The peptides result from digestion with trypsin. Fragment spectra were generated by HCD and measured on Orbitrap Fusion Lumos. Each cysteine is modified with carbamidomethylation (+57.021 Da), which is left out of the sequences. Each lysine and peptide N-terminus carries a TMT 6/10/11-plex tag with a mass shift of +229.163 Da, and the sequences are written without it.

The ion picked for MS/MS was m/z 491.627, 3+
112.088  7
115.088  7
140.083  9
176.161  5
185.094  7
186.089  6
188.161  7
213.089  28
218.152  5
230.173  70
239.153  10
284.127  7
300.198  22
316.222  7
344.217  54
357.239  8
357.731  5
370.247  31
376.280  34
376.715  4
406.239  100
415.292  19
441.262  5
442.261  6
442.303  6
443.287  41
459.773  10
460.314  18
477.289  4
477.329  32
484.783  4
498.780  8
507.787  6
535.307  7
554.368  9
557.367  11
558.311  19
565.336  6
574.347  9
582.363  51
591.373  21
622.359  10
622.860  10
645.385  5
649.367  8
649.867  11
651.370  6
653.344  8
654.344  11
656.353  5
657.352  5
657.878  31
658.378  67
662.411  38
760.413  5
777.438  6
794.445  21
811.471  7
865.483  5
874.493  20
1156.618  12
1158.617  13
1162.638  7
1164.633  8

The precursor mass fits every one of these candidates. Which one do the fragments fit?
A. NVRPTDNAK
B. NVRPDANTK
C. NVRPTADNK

B
Ion matches (b and y): 7 for A, 13 for B and 7 for C.

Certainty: confident
Interpreted peaks: 112.088 Imm-R-NH3; 185.094 int. PD-CO; 186.089 int. AN; 213.089 int. PD; 230.173 whole tag; 284.127 int. PDA; 300.198 b(3) 2+; 316.222 a(1); 344.217 b(1); 376.280 y(1); 406.239 b(5) 2+; 415.292 a(2); 443.287 b(2); 477.329 y(2); 498.780 b(7) 2+; 565.336 y(8) 2+; 574.347 y(3)-NH3; 582.363 b(3)-NH3; 591.373 y(3); 645.385 y(4)-NH3; 662.411 y(4); 760.413 y(5)-NH3; 777.438 y(5); 794.445 b(5)-NH3; 811.471 b(5); 865.483 b(6)-NH3; 874.493 y(6)